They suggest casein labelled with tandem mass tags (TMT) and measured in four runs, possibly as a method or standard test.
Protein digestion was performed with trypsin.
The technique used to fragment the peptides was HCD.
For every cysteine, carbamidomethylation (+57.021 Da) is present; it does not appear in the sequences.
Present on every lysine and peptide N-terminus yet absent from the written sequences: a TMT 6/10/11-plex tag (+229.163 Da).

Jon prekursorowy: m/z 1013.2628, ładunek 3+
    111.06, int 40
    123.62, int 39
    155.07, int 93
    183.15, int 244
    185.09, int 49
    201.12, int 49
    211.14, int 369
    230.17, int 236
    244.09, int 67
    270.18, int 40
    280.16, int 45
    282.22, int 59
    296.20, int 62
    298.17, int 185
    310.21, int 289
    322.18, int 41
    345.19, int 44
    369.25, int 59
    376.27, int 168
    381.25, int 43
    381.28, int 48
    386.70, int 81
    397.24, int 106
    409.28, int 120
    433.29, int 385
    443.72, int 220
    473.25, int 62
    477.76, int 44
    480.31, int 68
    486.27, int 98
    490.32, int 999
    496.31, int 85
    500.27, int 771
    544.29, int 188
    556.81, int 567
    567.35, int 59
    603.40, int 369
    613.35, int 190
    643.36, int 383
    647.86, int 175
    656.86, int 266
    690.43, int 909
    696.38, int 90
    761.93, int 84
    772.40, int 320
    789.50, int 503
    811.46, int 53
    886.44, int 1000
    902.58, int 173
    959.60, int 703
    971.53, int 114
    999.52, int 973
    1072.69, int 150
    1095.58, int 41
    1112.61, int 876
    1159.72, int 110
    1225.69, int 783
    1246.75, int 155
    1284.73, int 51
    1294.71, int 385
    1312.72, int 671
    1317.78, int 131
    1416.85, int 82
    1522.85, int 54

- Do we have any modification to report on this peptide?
  Negative.

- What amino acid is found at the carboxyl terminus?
  Lysine (K)

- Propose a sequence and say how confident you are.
  DQAVENILLSPLVVASSLGLVSLGGK
Estimated confidence: confident, 99%

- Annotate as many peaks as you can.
  376.27 y1+
433.29 y2+
490.32 y3+
603.40 y4+
690.43 y5+
789.50 y6+
902.58 y7+
959.60 y8+
1072.69 y9+
1159.72 y10+
1246.75 y11+
1317.78 y12+
1416.85 y13+
345.19 b1+
473.25 b2+
544.29 b3+
643.36 b4+
772.40 b5+
886.44 b6+
999.52 b7+
1112.61 b8+
1225.69 b9+
1312.72 b10+
1522.85 b12+
1095.58 b8-NH3+
1294.71 b10-H2O+
971.53 a7+
1284.73 a10+
183.15 int(PL-CO)
185.09 int(SP)
201.12 int(LS)
211.14 int(PL)
244.09 int(EN)
270.18 int(VVA)
280.16 int(LSP-H2O)
298.17 int(LSP)
310.21 int(PLV)
397.24 int(SPLV)
409.28 int(PLVV)
480.31 int(PLVVA)
567.35 int(PLVVAS)
230.17 intact tag

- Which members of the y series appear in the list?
  y1, y2, y3, y4, y5, y6, y7, y8, y9, y10, y11, y12 and y13.

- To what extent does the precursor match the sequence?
  The error is -5.7 ppm relative to the theoretical m/z of 1013.2686.